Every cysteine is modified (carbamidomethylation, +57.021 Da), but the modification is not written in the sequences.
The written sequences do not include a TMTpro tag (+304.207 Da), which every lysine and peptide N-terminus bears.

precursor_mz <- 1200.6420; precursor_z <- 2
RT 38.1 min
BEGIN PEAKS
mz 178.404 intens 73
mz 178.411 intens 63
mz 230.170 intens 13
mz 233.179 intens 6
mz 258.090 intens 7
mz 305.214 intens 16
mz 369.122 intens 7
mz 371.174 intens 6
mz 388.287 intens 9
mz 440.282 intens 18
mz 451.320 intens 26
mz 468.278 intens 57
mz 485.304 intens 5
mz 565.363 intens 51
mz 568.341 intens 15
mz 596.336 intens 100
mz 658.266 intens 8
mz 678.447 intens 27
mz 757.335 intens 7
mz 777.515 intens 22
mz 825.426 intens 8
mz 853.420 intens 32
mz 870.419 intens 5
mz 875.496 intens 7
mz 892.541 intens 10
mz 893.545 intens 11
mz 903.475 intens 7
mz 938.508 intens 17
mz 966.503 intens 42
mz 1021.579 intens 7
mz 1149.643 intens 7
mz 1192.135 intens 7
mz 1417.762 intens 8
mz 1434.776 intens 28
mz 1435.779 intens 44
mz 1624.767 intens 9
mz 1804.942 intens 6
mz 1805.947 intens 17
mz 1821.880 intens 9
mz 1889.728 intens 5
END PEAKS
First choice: YQPCLPSTQEDVINK
Certainty: 0.99
Also possible: n/a
Chemical formula: C93[13C]14H172N22[15N]4O33S
Monoisotopic mass: 2399.2652 Da
Precursor mass error: +1.8 ppm
Explained intensity: 70%
Bonds covered: 11 of 14
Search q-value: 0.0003
From protein: Elongation factor G, mitochondrial (GFM1, Q96RP9)
Residues: 720-734
Stretches of unproven order: P3-C4, P6-T8
Peak labels: y(1) 451.320, y(2) 565.363, y(3) 678.447, y(4) 777.515, y(5) 892.541, y(6) 1021.579, y(7) 1149.643, y(10) 1434.776, y(13) 1804.942, b(1) 468.278, b(2) 596.336, b(4) 853.420, b(5) 966.503, a(1) 440.282, a(2) 568.341, a(4) 825.426, a(5) 938.508, p-NH3^2+ 1192.135, int PC 258.090, int PCL 371.174, int PSTQED 658.266, tag ion 305.214, y(5) isotope 893.545, y(10) isotope 1435.779

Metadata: This sample is of Homo sapiens origin. The study tests whether degrading MDM2 (KTX-049, KT-253) activates p53 more potently than inhibiting it (DS-3032) in Merkel cell carcinoma. In this dataset, virus-positive MCC cell lines MKL-1 and WaGa were treated in triplicate with DMSO, KTX-049 or DS-3032 for 1 or 24 h. Their proteomes were profiled by TMT multiplexing, with each run being one fraction of a cell-line plex. enzyme=trypsin. These are HCD spectra acquired on Orbitrap Fusion Lumos.